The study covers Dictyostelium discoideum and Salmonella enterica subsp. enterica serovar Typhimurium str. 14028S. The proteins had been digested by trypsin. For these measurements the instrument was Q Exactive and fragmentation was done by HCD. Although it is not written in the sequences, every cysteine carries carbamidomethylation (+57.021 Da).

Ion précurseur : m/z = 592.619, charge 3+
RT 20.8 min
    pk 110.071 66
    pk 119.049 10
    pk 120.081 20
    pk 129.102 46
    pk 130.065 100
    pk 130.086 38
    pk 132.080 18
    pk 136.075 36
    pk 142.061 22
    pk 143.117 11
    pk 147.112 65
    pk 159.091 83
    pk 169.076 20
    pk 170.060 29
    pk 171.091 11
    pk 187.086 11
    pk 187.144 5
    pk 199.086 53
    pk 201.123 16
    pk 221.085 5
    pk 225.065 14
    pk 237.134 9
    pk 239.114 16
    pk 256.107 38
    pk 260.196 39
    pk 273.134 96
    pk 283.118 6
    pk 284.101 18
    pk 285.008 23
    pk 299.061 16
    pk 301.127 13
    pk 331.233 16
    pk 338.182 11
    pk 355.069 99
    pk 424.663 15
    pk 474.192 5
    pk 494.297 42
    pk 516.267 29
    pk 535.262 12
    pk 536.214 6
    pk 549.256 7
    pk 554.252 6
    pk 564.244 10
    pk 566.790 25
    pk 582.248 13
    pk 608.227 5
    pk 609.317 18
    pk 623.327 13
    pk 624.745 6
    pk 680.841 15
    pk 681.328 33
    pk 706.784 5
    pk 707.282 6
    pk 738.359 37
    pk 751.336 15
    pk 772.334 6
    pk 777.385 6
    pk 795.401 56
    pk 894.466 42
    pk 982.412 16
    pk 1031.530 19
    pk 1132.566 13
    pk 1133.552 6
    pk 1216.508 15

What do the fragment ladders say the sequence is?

The precursor's neutral mass is 1774.835 Da, given m/z 592.619 and charge 3+.

The y ladder begins at 19.018 (water plus a proton) and is read from the C-terminus:
y1 147.112: +128.094 = K
y2 260.196: +113.084 = L/I
y3 331.233: +71.037 = A
y4 494.297: +163.064 = Y
y5 609.317: +115.020 = D
y6 795.401: +186.084 = W
y7 894.466: +99.065 = V
y8 1031.530: +137.064 = H
y9 1132.566: +101.036 = T
End of the y ladder to MH+: 643.28 = residues left unassigned

What the steps support is [gap 643.28]THVWDYALK; they leave the rest open. Leu and Ile weigh the same, so both are written L.

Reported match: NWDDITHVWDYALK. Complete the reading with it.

NWDDI accounts for the 643.28 gap (calc. 643.260).
Its calculated mass is 1774.831 Da, and the precursor gives 1774.835.

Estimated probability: 99%
Annotation:
mz,ion
273.13,a2+
159.09,imm W
110.07,imm H
147.11,y1+
795.40,y6+
129.10,y1-H2O+
494.30,y4+
894.47,y7+
260.20,y2+
130.09,y1-NH3+
738.36,y12++
136.08,imm Y
516.27,y8++
566.79,y9++
1031.53,y8+
284.10,b2-NH3+
609.32,y5+
239.11,int(TH)
331.23,y3+
680.84,y11++
301.13,b2+
623.33,y10++
1132.57,y9+
338.18,int(THV)
564.24,int(VWDY)
237.13,int(HV)
777.39,y6-H2O+
283.12,b2-H2O+
536.21,int(WDYA)